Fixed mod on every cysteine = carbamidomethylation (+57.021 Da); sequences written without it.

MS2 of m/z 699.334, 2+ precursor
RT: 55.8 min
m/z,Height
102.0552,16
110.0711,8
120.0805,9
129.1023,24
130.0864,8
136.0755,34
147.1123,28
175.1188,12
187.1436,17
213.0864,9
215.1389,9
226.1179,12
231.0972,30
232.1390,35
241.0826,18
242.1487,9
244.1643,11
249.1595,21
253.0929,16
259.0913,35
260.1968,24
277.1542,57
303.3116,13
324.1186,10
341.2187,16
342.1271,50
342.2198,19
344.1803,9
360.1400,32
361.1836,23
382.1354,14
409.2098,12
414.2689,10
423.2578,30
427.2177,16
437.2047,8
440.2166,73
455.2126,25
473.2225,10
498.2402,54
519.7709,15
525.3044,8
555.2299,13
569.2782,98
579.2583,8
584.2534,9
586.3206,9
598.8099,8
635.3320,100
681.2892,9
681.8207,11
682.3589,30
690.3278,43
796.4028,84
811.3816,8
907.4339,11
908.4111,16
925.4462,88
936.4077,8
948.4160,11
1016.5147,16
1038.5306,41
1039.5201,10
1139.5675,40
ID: EETLENIAHEGR
ID confidence: high, 99%
Next best: n/a
Mods: none
Chemical formula: C57H92N18O23
Monoisotopic mass: 1396.6583 Da
Intensity explained: 56%
Bonds covered: 10 of 11
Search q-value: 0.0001
Measured neutral mass: 1396.653 Da
Stretches of unproven order: none
Peaks accounted for:
y5	569.28
y8	925.45
y7	796.40
y4	498.24
b3-H2O	342.13
p-H2O^2+	690.33
y9	1038.53
y10	1139.57
y2	232.14
b2	259.09
b3	360.14
a2	231.10
y6	682.36
b4-H2O	455.21
y3	361.18
b2-H2O	241.08
int(TL-CO)	187.14
a1	102.06
y8-NH3	908.41
y9^2+	519.77
y1	175.12
y8-H2O	907.43
b4	473.22
b5-H2O	584.25
int(ETL)	344.18
int(TL)	215.14
b7-H2O	811.38
H immonium	110.07

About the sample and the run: Digest: trypsin. Fragmentation was carried out by HCD.